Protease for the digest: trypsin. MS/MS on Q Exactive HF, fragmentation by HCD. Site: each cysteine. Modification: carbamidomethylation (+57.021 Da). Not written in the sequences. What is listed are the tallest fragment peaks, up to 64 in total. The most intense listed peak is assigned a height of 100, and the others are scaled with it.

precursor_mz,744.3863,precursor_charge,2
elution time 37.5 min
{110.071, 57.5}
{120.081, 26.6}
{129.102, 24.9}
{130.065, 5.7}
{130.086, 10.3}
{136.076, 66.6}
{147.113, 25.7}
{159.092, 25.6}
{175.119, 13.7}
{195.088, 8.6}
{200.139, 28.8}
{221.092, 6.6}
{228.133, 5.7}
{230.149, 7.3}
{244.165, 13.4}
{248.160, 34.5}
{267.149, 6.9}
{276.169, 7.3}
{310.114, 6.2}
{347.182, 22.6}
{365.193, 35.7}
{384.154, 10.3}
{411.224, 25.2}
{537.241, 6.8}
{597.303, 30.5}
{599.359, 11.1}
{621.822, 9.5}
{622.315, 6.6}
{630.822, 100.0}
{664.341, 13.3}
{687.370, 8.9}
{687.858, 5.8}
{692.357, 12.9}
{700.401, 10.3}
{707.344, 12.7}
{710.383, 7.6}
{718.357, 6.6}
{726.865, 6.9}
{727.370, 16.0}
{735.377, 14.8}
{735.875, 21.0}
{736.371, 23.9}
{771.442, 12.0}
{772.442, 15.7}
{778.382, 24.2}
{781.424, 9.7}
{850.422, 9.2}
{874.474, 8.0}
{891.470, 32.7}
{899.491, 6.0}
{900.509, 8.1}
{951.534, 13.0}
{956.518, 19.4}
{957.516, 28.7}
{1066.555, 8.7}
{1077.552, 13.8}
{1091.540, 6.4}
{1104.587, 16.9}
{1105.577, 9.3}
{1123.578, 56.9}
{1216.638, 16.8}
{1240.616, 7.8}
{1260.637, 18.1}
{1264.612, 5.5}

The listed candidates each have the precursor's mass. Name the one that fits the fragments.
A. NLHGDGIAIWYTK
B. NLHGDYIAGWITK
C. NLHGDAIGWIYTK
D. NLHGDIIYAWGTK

A. Matched b and y ions per candidate: 20 for A, 12 for B, 16 for C and 12 for D.

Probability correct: 99%
Assignments: Imm-H at 110.071 | y1-H2O at 129.102 | y1-NH3 at 130.086 | Imm-Y at 136.076 | y1 at 147.113 | Imm-W at 159.092 | int HG at 195.088 | a2 at 200.139 | b2 at 228.133 | y2-H2O at 230.149 | y2 at 248.160 | int HGD at 310.114 | b3-H2O at 347.182 | b3 at 365.193 | y3 at 411.224 | b5 at 537.241 | y4 at 597.303 | y11-H2O²⁺ at 621.822 | y11-NH3²⁺ at 622.315 | y11²⁺ at 630.822 | y12²⁺ at 687.370 | b7 at 707.344 | y5 at 710.383 | prec-H2O²⁺ at 735.377 | prec-NH3²⁺ at 735.875 | prec-NH3²⁺ isotope at 736.371 | b8 at 778.382 | y6 at 781.424 | b9 at 891.470 | y8 at 951.534 | y9 at 1066.555 | b10 at 1077.552 | y10-H2O at 1105.577 | y10 at 1123.578 | b11 at 1240.616 | y11 at 1260.637
Probable second peptide in the scan: YGYFGQATPEVVR (2+), giving y1 at 175.119 | b2 at 221.092 | b3 at 384.154 | y6 at 700.401 | y8 at 899.491 | y9 at 956.518